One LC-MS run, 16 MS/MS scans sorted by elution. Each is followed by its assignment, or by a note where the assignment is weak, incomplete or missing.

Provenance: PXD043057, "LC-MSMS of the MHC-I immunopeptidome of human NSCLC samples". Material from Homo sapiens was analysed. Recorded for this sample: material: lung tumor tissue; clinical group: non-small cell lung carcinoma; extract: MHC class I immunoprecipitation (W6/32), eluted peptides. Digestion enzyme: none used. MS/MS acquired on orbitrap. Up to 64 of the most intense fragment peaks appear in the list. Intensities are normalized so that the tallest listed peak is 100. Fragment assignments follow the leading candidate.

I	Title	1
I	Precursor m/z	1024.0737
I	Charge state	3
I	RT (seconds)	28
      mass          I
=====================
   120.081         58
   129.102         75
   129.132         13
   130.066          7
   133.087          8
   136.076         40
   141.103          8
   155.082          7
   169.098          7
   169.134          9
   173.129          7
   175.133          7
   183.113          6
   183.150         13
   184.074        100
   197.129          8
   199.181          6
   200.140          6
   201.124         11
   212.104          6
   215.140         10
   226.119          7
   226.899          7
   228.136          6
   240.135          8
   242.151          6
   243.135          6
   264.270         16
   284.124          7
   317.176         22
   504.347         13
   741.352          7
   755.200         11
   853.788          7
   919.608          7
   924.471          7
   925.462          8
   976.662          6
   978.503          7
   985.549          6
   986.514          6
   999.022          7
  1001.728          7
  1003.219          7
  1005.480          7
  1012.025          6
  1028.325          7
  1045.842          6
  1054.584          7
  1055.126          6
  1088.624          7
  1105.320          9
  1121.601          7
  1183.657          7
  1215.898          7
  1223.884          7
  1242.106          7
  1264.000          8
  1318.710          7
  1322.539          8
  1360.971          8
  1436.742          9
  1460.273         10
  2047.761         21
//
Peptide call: none found

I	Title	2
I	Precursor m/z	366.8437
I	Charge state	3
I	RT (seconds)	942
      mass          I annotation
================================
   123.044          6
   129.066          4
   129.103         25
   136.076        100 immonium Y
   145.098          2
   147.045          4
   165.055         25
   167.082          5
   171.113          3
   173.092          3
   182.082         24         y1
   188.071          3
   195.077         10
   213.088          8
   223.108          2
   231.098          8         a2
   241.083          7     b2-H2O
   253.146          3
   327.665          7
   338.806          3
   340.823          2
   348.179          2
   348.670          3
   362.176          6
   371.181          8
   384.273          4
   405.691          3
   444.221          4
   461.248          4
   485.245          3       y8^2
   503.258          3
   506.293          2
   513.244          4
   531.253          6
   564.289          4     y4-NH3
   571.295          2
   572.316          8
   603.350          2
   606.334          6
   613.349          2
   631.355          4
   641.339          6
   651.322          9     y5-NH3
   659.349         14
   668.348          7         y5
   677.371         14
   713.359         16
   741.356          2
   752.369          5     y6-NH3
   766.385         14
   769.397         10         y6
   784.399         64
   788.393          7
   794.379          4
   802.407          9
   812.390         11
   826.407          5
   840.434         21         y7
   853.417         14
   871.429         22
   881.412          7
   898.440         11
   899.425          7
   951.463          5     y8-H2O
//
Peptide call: EEATSSRRY, almost certain, 98%
Theoretical neutral mass: 1097.5102 Da
Error: -0.8 ppm

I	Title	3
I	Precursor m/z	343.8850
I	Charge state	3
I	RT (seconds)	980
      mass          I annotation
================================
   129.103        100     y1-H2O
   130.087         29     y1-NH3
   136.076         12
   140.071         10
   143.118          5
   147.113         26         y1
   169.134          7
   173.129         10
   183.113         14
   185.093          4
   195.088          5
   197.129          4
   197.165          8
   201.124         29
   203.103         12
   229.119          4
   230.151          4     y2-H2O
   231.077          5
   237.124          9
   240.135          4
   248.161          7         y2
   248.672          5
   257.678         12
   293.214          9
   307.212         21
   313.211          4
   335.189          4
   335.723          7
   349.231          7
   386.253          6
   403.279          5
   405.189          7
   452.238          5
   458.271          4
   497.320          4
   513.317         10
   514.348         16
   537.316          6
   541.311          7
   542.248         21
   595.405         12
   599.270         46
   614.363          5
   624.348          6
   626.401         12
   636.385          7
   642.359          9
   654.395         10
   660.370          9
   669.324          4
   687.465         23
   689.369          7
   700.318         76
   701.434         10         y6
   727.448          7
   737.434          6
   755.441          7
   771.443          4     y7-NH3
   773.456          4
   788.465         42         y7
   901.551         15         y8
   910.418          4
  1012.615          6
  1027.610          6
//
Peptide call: KLSTRPVTK, almost certain, 98%
Theoretical neutral mass: 1028.6342 Da
Error: -1.0 ppm

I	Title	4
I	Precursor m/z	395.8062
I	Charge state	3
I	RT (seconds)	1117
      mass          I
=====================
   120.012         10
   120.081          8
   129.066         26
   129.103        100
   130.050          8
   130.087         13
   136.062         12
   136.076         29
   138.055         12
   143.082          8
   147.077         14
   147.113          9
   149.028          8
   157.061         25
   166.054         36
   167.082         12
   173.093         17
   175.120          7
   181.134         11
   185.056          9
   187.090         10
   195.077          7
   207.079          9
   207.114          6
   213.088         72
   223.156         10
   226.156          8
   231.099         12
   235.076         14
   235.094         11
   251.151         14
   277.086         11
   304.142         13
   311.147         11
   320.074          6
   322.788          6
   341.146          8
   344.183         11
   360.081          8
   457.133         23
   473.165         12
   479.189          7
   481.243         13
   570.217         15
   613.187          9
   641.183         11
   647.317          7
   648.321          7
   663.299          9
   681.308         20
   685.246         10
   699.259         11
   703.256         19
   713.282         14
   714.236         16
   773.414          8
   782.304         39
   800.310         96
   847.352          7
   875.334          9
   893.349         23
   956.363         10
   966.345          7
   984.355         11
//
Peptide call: unidentified

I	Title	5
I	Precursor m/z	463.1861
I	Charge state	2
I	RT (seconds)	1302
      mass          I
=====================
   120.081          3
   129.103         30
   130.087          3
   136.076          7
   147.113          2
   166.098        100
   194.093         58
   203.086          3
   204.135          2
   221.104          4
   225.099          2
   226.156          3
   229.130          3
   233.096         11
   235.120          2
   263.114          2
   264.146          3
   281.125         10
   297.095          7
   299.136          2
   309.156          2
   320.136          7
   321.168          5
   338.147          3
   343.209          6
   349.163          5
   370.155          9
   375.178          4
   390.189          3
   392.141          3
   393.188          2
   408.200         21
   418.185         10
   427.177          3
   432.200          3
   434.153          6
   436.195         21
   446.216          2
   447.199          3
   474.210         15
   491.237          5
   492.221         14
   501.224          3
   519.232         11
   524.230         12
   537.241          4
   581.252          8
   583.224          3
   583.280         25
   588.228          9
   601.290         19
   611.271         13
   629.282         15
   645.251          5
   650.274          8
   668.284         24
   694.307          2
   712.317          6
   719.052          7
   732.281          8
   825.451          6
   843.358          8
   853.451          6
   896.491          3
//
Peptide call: no peptide assigned

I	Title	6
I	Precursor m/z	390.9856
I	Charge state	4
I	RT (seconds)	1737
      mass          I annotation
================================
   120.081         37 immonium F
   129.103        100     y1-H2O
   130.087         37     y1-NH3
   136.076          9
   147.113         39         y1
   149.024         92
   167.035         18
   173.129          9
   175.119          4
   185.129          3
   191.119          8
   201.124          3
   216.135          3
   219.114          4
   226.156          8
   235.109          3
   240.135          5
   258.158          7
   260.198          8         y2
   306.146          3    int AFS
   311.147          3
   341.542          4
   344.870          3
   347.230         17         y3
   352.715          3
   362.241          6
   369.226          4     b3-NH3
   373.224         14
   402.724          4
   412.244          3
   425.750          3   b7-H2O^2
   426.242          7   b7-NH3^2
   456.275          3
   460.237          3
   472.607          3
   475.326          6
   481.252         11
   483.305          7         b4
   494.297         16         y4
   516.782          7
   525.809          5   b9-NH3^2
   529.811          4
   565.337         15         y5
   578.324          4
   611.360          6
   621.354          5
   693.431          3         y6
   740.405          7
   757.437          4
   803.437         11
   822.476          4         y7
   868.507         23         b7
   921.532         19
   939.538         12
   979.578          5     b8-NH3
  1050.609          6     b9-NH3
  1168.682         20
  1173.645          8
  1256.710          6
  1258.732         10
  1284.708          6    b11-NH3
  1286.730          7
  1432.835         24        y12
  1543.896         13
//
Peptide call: KTRPKQEKAFSLK, almost certain, 99%
Theoretical neutral mass: 1559.9148 Da
Error: -0.9 ppm

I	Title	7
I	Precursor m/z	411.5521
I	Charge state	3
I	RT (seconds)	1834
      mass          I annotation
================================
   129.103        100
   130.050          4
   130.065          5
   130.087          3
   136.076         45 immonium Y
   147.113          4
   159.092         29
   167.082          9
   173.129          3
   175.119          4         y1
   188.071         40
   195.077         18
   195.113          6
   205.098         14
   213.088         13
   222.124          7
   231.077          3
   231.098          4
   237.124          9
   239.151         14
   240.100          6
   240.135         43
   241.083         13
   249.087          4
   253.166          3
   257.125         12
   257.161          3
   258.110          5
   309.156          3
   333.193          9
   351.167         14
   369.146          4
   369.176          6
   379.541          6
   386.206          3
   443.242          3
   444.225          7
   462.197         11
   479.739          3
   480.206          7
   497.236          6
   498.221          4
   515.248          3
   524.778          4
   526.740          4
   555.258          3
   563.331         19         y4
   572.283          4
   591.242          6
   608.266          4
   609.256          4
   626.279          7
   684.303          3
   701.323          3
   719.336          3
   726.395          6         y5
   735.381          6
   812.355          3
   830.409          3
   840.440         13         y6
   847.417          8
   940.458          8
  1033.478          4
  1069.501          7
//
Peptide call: KTYNYPKYR, about even, 50%

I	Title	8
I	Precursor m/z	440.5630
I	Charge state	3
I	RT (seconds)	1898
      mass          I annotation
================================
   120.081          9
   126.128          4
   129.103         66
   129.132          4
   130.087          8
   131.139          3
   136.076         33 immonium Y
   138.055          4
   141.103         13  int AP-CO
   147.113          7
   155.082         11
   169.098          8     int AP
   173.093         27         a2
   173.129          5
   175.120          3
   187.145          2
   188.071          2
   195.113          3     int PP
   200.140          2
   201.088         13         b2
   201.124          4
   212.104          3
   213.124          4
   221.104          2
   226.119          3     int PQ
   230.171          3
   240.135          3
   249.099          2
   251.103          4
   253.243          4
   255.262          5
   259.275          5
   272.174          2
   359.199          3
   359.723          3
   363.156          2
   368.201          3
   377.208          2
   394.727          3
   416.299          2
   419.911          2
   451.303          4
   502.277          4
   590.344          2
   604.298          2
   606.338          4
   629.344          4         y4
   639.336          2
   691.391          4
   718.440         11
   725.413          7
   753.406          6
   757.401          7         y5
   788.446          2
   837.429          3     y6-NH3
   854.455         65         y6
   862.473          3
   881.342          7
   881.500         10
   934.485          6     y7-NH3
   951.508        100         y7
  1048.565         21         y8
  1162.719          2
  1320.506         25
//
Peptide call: AEAPPPQKRYY, almost certain, 98%
Theoretical neutral mass: 1318.6670 Da
Error: +0.1 ppm

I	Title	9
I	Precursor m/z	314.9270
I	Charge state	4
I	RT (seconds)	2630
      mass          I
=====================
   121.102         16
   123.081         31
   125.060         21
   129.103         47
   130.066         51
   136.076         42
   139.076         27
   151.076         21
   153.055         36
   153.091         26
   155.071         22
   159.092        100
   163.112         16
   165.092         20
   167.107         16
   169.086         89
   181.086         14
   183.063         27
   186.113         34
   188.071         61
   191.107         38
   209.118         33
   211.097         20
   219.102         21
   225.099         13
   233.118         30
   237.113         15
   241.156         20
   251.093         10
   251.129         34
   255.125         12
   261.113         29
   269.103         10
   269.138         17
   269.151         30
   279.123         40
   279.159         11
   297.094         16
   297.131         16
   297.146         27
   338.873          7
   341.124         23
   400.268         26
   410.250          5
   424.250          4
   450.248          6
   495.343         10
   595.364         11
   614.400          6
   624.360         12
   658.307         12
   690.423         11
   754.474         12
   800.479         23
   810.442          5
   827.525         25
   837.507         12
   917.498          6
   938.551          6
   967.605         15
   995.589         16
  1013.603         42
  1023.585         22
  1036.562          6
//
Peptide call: no confident match

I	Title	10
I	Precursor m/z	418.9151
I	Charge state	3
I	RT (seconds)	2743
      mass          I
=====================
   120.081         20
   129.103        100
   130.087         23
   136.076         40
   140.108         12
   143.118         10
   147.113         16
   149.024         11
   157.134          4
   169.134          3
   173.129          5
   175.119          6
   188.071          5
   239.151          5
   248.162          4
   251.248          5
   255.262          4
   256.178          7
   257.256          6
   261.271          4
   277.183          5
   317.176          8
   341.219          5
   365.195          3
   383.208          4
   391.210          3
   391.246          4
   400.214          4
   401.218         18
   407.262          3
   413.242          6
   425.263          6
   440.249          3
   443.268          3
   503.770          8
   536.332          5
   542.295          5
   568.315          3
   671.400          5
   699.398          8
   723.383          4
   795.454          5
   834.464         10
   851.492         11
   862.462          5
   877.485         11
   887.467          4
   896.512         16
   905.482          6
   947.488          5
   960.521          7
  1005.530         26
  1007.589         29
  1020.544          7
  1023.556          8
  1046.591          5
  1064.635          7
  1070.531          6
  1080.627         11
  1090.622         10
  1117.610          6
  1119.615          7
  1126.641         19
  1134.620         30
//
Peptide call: none found

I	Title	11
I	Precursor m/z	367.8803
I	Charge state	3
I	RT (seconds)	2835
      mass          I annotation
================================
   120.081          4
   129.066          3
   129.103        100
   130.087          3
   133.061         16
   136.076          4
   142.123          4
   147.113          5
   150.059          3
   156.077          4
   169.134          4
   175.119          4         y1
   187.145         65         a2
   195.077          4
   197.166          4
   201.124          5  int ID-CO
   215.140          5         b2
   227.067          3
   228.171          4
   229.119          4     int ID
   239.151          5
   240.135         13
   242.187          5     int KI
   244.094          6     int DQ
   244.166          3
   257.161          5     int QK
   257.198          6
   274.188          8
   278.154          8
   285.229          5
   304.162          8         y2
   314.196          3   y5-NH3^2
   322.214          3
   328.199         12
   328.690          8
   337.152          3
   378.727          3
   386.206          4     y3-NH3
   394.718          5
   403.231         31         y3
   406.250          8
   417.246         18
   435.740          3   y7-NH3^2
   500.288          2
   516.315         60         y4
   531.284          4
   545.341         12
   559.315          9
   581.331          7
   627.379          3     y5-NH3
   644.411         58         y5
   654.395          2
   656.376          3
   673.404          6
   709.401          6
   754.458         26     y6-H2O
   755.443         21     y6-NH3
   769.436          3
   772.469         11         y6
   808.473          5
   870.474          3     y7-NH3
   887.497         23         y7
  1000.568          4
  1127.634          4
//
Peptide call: TIDQKIVER, almost certain, 99%
Theoretical neutral mass: 1100.6190 Da
Error: +0.1 ppm

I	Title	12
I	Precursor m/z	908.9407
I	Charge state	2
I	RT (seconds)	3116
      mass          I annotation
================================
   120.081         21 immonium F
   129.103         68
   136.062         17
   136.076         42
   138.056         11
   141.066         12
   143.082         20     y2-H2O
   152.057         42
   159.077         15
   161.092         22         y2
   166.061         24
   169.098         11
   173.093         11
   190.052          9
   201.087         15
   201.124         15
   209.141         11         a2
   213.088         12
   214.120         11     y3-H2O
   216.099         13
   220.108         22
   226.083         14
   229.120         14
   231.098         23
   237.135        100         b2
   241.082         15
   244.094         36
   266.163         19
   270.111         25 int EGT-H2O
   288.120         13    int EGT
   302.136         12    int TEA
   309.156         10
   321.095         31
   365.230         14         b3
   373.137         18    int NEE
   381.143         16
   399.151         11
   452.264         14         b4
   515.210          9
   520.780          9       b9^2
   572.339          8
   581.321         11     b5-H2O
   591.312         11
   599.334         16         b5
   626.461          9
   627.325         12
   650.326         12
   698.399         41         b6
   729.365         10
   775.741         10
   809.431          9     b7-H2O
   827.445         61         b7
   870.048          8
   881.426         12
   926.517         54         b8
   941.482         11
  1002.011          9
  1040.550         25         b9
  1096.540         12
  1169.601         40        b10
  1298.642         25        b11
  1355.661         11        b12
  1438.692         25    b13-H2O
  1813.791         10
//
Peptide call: VHKSFVEVNEEGTEAAA, almost certain, 99%
Theoretical neutral mass: 1815.8639 Da
Error: +1.6 ppm

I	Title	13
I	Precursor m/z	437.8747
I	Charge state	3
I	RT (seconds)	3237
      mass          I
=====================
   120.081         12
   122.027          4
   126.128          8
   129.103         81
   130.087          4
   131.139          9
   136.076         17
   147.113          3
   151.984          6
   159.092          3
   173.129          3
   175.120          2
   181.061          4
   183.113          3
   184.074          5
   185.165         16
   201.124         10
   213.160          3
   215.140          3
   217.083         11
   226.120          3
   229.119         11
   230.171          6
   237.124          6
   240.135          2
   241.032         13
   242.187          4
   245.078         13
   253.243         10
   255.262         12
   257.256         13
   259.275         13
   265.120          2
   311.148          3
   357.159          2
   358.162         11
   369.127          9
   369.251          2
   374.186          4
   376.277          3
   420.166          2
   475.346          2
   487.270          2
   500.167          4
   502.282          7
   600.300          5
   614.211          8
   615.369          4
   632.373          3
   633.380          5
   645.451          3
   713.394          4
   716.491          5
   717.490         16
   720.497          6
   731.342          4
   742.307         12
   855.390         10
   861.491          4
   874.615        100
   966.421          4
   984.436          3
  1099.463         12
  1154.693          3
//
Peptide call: unknown

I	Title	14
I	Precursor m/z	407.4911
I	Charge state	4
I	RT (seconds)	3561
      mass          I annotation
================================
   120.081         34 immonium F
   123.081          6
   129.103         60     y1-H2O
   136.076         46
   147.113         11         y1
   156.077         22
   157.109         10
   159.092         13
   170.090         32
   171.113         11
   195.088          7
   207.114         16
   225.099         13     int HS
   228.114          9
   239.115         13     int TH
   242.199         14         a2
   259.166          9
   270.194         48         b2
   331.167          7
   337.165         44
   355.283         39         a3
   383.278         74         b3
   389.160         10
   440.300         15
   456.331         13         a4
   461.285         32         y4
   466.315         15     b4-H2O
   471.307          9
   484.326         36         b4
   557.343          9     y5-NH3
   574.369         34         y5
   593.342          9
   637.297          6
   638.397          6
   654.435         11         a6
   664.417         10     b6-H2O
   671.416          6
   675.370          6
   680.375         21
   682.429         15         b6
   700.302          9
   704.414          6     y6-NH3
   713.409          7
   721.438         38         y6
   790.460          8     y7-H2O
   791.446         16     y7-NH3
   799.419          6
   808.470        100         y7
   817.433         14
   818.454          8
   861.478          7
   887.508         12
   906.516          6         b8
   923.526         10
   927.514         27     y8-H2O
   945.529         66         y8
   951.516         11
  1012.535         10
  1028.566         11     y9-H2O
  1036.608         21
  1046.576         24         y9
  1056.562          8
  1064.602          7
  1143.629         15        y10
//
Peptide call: RLLTPTHSFLARSK, almost certain, 99%
Theoretical neutral mass: 1625.9366 Da
Error: -0.8 ppm

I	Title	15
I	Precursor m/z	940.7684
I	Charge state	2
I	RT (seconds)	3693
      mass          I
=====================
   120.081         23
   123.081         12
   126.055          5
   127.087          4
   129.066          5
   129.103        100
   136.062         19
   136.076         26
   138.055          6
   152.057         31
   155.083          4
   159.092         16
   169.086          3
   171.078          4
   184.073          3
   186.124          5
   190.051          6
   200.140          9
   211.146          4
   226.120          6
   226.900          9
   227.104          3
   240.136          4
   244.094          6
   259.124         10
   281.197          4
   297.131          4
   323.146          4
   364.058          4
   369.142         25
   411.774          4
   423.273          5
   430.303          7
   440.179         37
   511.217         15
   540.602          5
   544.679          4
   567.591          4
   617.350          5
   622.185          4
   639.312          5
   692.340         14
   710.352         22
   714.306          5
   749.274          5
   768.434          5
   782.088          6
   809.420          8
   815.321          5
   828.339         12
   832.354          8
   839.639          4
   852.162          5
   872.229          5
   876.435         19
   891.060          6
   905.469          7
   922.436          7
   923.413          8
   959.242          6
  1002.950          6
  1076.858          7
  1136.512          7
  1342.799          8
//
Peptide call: no peptide assigned

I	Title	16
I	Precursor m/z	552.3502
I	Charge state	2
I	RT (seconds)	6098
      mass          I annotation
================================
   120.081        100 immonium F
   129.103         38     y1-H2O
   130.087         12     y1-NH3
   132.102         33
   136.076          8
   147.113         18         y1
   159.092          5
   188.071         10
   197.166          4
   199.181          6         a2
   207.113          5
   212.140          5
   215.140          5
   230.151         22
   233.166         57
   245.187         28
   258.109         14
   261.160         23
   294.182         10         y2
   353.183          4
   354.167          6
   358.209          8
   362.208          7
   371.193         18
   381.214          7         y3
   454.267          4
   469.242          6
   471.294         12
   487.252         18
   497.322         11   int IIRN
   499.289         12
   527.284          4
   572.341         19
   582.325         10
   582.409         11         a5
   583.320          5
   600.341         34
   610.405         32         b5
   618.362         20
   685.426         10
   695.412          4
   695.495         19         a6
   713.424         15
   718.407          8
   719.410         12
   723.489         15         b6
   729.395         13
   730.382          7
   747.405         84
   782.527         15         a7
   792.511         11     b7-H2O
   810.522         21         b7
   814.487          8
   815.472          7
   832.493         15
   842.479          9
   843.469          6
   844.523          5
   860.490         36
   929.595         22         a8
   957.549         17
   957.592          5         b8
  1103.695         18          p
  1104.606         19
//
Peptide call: LIIRNLSFK, more likely than not, 80%
Looks chimeric with: FLTKQEILL, 2+, precursor 552.84. Ions: y1 132.102, y2 245.187, b2 261.160, b3 362.208, b5 618.362, b6 747.405, b7 860.490